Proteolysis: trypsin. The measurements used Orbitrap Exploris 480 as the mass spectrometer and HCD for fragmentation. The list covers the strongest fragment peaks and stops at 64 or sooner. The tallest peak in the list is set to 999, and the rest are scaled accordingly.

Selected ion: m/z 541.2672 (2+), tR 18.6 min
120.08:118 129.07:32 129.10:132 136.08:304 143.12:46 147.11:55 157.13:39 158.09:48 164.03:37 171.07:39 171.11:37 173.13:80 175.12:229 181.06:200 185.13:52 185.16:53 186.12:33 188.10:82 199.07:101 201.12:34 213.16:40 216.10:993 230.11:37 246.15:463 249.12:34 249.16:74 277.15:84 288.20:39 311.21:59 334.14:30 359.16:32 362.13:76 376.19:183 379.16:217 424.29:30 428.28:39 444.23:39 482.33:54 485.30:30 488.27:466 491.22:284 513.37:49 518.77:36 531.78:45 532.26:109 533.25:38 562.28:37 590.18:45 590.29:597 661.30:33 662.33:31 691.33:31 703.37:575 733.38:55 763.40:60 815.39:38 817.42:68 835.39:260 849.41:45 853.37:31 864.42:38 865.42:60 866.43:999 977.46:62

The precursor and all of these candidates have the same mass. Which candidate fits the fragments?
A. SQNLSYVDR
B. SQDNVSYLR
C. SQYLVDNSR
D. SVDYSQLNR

C, SQYLVDNSR.

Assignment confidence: 0.99
Fragment assignments: 175.12 y1 | 376.19 y3 | 491.22 y4 | 590.29 y5 | 703.37 y6 | 866.43 y7 | 216.10 b2 | 379.16 b3 | 158.09 y1-NH3 | 359.16 y3-NH3 | 849.41 y7-NH3 | 977.46 y8-NH3 | 199.07 b2-NH3 | 362.13 b3-NH3 | 188.10 a2 | 532.26 p-H2O++ | 185.16 internal-LV-CO | 213.16 internal-LV | 249.16 internal-YL-CO | 277.15 internal-YL | 136.08 immonium Y